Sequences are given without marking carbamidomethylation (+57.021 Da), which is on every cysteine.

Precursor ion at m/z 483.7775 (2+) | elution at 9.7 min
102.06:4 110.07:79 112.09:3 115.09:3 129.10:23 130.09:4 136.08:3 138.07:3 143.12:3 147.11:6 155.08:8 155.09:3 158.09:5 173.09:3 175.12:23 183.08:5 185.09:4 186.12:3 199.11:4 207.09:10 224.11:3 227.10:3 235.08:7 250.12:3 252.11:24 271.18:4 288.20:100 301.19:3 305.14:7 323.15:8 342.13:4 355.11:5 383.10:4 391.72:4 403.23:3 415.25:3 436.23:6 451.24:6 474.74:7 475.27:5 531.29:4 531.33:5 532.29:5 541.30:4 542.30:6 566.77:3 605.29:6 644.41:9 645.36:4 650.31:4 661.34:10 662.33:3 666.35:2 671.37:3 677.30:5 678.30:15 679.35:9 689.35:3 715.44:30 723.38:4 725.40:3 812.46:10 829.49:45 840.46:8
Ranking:
1. HNALKDLR - confident, 99%
PTMs: none | Calculated monoisotopic mass: 965.5407 Da | Backbone bonds with an ion: 7 of 7 | Observed mass: 965.540 Da | Stretches of unproven order: none
Peak assignments:
y2 288.20
Imm-H 110.07
y7 829.49
y6 715.44
b2 252.11
y1 175.12
y7-NH3 812.46
b6-H2O 661.34
y5 644.41
b6 679.35
b3 323.15
b3-H2O 305.14
b2-NH3 235.08
b4 436.23
y1-NH3 158.09
y4 531.33
y2-NH3 271.18
y3 403.23
Imm-R-NH3 112.09
y7²⁺ 415.25
a2 224.11

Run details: Source species: Homo sapiens. Experimental condition: material: right atrium biopsy; clinical group: mitral valve regurgitation; fraction: 3. Proteolysis: trypsin. Run on Q Exactive, fragmented with HCD.